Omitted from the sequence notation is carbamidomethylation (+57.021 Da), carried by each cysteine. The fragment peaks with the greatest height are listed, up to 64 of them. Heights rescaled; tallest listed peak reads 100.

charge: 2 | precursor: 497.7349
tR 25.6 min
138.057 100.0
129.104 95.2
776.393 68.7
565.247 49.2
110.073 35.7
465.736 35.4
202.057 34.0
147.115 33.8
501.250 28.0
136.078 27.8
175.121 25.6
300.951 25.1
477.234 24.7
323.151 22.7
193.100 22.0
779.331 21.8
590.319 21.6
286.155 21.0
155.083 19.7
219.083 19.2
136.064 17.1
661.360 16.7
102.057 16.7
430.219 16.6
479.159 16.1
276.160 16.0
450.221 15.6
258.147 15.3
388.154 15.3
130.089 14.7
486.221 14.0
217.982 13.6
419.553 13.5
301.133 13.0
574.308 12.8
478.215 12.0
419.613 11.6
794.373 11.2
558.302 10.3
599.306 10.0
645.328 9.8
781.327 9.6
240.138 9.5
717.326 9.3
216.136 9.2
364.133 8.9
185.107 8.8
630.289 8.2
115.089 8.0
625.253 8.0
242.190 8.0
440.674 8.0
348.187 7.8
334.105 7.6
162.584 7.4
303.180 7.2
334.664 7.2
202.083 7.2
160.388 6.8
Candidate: AM(ox)DSNAIEK
Confidence: 99%
Modifications: oxidation on M2
Chemical formula: C39H67N11O17S
Monoisotopic mass: 993.4437 Da
Bond coverage: 4 of 8
Protein: Large ribosomal subunit assembly factor BipA (typA, A0A1D2L7H3)
Location: 44-52
Taxon: Brochothrix thermosphacta
Neutral mass: 993.455 Da
What each peak is:
147.115,y1
276.160,y2
661.360,y6
776.393,y7
219.083,b2
334.105,b3
129.104,y1-H2O
130.089,y1-NH3
258.147,y2-H2O
155.083,b2-CH4SO
465.736,prec-CH4SO++
102.057,Imm-E

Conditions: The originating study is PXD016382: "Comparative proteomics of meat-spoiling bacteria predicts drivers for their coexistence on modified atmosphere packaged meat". Experimental condition: material: bacterial cells; medium: meat simulation medium; time: exponential growth phase. The proteins had been digested by trypsin. Instrument used: Q Exactive HF-X. Fragmentation used: HCD.